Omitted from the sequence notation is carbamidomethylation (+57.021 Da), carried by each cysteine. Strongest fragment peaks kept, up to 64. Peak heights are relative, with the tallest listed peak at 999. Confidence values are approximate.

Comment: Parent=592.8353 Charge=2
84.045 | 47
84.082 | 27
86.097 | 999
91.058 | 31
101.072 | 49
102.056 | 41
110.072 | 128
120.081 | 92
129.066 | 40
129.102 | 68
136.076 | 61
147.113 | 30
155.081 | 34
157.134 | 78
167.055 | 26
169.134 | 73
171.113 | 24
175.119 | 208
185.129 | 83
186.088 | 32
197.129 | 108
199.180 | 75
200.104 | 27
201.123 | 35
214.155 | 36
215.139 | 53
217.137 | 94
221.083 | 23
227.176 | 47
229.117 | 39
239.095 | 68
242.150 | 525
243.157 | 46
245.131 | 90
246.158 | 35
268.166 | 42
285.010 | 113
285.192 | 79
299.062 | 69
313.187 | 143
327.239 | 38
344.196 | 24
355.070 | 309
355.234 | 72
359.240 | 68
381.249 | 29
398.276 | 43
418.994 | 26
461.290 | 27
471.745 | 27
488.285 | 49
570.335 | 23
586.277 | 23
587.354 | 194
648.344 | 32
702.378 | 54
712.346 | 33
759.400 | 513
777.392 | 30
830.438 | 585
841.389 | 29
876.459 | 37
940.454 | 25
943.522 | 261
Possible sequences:
1) GAILAGDVEIAR [99%]
Elemental formula: C51H89N15O17
Monoisotopic mass: 1183.6561 Da
Intensity explained: 64%
Backbone bonds with an ion: 10 of 11
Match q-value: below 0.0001
Protein: Penicillin-binding protein PbpA (FRAAL6753, Q0RB12)
Protein positions: 49-60
Species: Frankia alni
Order taken from the database: G1-A2
Labelled peaks: 175.119 y1, 246.158 y2, 359.240 y3, 488.285 y4, 587.354 y5, 702.378 y6, 759.400 y7, 830.438 y8, 943.522 y9, 129.066 b2, 242.150 b3, 355.234 b4, 101.072 a2, 214.155 a3, 327.239 a4, 157.134 int. AI-CO, 185.129 int. AI, 199.180 int. IL-CO, 201.123 int. VE-CO, 227.176 int. IL, 229.117 int. VE, 84.045 Imm-E-H2O, 86.097 Imm-L/I, 102.056 Imm-E

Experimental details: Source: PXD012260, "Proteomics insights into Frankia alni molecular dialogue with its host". The biological source of the sample is Frankia alni ACN14a. Experimental condition: strain: ACN14a. Digested with trypsin. MS/MS acquired on Q Exactive.